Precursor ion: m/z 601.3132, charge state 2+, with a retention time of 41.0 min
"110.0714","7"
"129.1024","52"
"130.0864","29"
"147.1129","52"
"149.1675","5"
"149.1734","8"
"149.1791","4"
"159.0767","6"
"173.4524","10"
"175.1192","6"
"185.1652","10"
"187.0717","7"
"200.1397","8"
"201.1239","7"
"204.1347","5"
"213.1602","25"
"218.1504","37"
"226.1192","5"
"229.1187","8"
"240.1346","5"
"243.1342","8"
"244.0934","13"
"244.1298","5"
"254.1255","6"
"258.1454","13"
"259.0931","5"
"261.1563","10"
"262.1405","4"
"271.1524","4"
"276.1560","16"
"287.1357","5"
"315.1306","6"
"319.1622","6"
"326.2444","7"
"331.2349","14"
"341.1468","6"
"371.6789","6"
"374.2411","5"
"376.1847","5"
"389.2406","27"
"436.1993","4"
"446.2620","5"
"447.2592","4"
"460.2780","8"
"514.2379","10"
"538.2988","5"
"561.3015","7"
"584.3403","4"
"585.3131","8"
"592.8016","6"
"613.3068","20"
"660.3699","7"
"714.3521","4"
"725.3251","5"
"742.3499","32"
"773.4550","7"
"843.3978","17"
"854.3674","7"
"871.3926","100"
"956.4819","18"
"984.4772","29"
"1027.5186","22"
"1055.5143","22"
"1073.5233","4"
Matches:
#1 NRENVEELAK: 99%
Explained intensity: 67% | Species: Fusobacterium nucleatum | Measured neutral mass: 1200.612 Da | Order taken from the database: N1-R2, E3-N4
Fragment assignments: 147.1129 (y1), 218.1504 (y2), 331.2349 (y3), 460.2780 (y4), 271.1524 (b2), 514.2379 (b4), 613.3068 (b5), 742.3499 (b6), 371.6789 (b6²⁺), 871.3926 (b7), 436.1993 (b7²⁺), 984.4772 (b8), 1055.5143 (b9), 129.1024 (y1-H2O), 130.0864 (y1-NH3), 200.1397 (y2-H2O), 201.1239 (y2-NH3), 254.1255 (b2-NH3), 725.3251 (b6-NH3), 854.3674 (b7-NH3), 585.3131 (a5), 714.3521 (a6), 843.3978 (a7), 956.4819 (a8), 1027.5186 (a9), 592.8016 (precursor-NH3²⁺), 229.1187 (int(VE)), 243.1342 (int(EL)), 259.0931 (int(EE))
Probably mixed in: GEGAILVNKDGK, 2+, precursor 600.83. Ions: 187.0717 (b2), 204.1347 (y2), 244.0934 (b3), 315.1306 (b4), 319.1622 (y3), 447.2592 (y4), 561.3015 (y5), 660.3699 (y6), 773.4550 (y7)

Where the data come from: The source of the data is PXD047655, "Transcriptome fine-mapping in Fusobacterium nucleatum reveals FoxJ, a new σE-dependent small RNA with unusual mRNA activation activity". Organism(s): Fusobacterium nucleatum subsp. nucleatum ATCC 23726. The sample: strain: ATCC 23726; material: cells; genome: NZ_CP028109.1. Proteolysis: trypsin. Mass spectrometer Orbitrap Fusion, fragmentation HCD.